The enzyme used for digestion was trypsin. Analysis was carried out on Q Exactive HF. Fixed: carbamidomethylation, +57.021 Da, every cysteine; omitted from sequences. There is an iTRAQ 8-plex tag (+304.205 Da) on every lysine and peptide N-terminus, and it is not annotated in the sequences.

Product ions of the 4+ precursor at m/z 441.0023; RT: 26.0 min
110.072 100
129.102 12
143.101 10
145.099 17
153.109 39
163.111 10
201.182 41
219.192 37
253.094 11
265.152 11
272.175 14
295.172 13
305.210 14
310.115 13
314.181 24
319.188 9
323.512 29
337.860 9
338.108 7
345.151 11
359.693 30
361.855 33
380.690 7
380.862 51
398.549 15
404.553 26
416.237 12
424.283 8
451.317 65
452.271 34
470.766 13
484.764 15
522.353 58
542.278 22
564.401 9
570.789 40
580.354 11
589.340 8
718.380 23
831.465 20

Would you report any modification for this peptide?
Modifications to report: none.

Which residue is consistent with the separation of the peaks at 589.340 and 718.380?
The spacing comes out at 129.040. That corresponds to glutamate (E), residue mass 129.043.

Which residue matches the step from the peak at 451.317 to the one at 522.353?
A difference of 71.036 is observed; it matches alanine (A), residue mass 71.037.

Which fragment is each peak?
110.07 imm(H) | 253.09 internal HD | 295.17 b2++ | 305.21 intact tag | 310.12 internal HDG | 323.51 b5+++ | 359.69 b3++ | 361.86 b6+++ | 380.86 b7+++ | 416.24 b4++ | 424.28 a1 | 451.32 y1 | 484.76 b5++ | 522.35 y2 | 542.28 b6++ | 570.79 b7++ | 589.34 b2 | 718.38 b3 | 831.47 b4

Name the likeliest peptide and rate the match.
FHEIHDGVAK
Chance of being right: 99%

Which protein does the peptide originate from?
ES1-like protein, mitochondrial (C7M84_000193, A0A423TX84), residues 233 to 242.

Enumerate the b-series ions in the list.
b2, b3, b4, b5, b6 and b7.